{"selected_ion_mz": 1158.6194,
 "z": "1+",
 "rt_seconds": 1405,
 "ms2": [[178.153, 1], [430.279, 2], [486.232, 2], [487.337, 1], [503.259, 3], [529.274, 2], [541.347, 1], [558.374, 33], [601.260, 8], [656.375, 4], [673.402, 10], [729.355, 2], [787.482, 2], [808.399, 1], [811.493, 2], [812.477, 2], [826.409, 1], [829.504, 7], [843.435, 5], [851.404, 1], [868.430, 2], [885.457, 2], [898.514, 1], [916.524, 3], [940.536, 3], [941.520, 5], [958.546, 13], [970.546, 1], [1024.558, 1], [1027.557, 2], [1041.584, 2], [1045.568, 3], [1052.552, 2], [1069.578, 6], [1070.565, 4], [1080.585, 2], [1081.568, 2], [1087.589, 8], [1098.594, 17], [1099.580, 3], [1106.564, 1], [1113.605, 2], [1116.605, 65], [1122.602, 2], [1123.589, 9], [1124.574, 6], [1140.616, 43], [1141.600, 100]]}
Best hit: AEERDKRLAA (high)
Mods: none
Molecular formula: C47H83N17O17
Error: -2.7 ppm
Explained intensity: 66%
Peaks accounted for: 430.279 (y_4), 486.232 (b_4), 529.274 (internal ERDK), 541.347 (y_5-NH3), 558.374 (y_5), 601.260 (b_5), 656.375 (y_6-NH3), 673.402 (y_6), 729.355 (b_6), 811.493 (y_7-H2O), 812.477 (y_7-NH3), 829.504 (y_7), 868.430 (b_7-NH3), 885.457 (b_7), 940.536 (y_8-H2O), 941.520 (y_8-NH3), 958.546 (y_8), 1041.584 (a_9), 1052.552 (b_9-NH3), 1069.578 (b_9), 1070.565 (y_9-NH3), 1087.589 (y_9), 1140.616 (parent-H2O), 1141.600 (parent-NH3)

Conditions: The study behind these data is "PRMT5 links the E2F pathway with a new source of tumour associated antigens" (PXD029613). The specimen is from Homo sapiens. Sample conditions: strain: HCT116; material: colon cancer cells. The experiment did not involve protease digestion of the sample. Data acquired on Orbitrap Fusion Lumos.